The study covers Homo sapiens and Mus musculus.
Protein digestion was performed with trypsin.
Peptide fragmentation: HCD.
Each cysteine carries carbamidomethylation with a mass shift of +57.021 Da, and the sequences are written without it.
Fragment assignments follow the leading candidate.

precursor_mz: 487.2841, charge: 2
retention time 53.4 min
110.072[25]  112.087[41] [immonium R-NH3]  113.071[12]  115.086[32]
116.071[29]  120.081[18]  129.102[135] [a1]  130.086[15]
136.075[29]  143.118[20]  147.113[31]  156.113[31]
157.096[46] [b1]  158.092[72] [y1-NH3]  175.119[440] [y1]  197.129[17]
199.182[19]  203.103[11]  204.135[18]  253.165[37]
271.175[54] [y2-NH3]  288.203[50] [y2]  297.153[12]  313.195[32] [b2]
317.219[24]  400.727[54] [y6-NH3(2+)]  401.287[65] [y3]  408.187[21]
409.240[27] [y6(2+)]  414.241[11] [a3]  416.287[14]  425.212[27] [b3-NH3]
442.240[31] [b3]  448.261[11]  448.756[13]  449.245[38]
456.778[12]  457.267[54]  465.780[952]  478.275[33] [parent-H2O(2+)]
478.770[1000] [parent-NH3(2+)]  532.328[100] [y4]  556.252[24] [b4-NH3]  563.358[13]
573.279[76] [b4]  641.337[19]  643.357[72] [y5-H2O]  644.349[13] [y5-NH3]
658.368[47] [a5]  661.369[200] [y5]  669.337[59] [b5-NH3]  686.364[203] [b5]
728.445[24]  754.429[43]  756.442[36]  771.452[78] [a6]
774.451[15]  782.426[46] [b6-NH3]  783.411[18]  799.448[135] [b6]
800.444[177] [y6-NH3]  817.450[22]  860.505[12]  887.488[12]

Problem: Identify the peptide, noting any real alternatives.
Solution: [Carbamyl]-LREMLIR (prob. 90%)

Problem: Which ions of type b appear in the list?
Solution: b1, b2, b3, b4, b5 and b6.

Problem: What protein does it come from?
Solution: Septin-6 (SEPTIN6, Q14141, Homo sapiens), residues 274 to 280; number of other genes with the same peptide: 5.